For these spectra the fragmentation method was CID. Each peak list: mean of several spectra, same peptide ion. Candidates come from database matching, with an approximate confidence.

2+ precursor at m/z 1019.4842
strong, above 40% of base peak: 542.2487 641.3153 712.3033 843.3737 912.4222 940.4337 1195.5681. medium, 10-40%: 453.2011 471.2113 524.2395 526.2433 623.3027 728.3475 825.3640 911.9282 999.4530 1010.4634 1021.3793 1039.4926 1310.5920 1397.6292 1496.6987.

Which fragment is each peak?
b10 843.3737
b8 641.3153
b7 542.2487
b11 940.4337
y11 1195.5681
y8 912.4222
y6 712.3033
b9 728.3475
y9 999.4530
b8-H2O 623.3027
precursor-H2O++ 1010.4634
b6 471.2113
b7-H2O 524.2395
y4 526.2433
y13 1397.6292
y12 1310.5920
y18++ 911.9282
b12 1039.4926
b6-H2O 453.2011
y14 1496.6987
b10-H2O 825.3640

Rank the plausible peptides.
SAGPASAVSDPVSTVDASYEK - 99%

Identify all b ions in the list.
b6, b7, b8, b9, b10, b11 and b12.

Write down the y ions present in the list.
y4, y6, y8, y9, y11, y12, y13, y14 and y18.

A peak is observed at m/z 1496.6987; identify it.
It is y14 at m/z 1496.6987: the last 14 residues (VSDPVSTVDASYEK), charge 1+.